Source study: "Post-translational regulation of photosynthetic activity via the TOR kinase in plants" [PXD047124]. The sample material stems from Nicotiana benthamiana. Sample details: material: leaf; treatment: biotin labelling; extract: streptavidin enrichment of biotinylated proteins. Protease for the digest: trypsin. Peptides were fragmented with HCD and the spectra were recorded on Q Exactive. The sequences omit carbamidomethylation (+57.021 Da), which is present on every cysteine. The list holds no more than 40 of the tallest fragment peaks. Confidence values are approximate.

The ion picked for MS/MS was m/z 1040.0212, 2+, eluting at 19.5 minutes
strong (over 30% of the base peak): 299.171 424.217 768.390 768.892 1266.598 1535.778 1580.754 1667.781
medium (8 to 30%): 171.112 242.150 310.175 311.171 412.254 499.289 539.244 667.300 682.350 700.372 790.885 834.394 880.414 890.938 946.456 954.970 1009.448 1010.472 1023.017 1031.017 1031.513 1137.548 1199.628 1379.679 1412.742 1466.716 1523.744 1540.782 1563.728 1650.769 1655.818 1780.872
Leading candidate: AVQLSGGSIEKENVQDNYK
Certainty: confident, 99%
Formula: C88H143N25O33
Monoisotopic mass: 2078.0280 Da
Bonds covered: 15 of 18
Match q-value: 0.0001
Neutral mass: 2078.028 Da
Ion assignments: 310.175 y2 | 424.217 y3 | 539.244 y4 | 667.300 y5 | 880.414 y7 | 1009.448 y8 | 1137.548 y9 | 1266.598 y10 | 1379.679 y11 | 1466.716 y12 | 1523.744 y13 | 1580.754 y14 | 790.885 y14 2+ | 1667.781 y15 | 834.394 y15 2+ | 1780.872 y16 | 890.938 y16 2+ | 954.970 y17 2+ | 171.112 b2 | 299.171 b3 | 412.254 b4 | 499.289 b5 | 700.372 b8 | 1199.628 b12 | 1412.742 b14 | 1540.782 b15 | 1655.818 b16 | 1563.728 y14-NH3 | 1650.769 y15-NH3 | 946.456 y17-NH3 2+ | 682.350 b8-H2O | 1031.017 prec-H2O 2+ | 1031.513 prec-NH3 2+ | 242.150 internal QL